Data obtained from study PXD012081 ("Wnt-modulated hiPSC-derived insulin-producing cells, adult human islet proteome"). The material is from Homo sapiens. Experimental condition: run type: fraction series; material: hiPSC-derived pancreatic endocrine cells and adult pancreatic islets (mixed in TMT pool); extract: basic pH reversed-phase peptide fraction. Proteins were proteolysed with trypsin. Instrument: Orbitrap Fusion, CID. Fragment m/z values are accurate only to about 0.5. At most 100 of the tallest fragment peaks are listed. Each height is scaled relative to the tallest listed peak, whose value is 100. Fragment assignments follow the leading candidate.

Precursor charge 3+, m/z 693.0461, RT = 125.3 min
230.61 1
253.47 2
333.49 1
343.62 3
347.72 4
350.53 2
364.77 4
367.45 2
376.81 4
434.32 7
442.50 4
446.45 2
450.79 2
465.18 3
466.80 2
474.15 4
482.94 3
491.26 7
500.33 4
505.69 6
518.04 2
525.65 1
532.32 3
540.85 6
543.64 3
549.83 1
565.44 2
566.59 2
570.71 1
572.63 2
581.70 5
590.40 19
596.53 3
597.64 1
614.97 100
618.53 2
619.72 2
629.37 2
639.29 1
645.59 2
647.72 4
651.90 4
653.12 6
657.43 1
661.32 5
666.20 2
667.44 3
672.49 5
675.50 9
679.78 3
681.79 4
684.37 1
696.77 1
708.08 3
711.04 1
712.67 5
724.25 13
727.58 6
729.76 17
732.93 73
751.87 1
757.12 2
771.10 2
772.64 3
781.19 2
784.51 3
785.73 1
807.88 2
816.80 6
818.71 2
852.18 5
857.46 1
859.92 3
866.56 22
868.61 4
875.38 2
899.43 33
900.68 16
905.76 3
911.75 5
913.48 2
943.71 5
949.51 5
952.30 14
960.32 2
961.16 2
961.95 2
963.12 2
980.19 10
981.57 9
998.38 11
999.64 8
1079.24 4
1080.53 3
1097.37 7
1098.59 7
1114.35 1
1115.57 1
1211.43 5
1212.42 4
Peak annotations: 980.19 = y9, 727.58 = b5, 784.51 = b6, 899.43 = b7, 998.38 = b8, 952.30 = b17++, 981.57 = b8-NH3, 724.25 = b12-NH3++ or y14-NH3++
First choice: (tmt)-LVTAIGDVVNHDPAVGDR, probability 0.99
Modified residues: a TMT 6/10/11-plex tag on the N-terminus | Elemental formula: C87[13C]4H150N25[15N]O29 | Calculated mass: 2076.1167 Da | Precursor mass error: -0.1 ppm | Intensity explained: 16% | Cleavages seen: 6 of 17 | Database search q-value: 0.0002 | From protein: Glycogen phosphorylase, muscle form (PYGM, P11217) | Location: 623-640 | Protein's organism: Homo sapiens | Observed mass: 2076.116 Da | Residues whose order the peaks leave open: L1-I5, N10-D17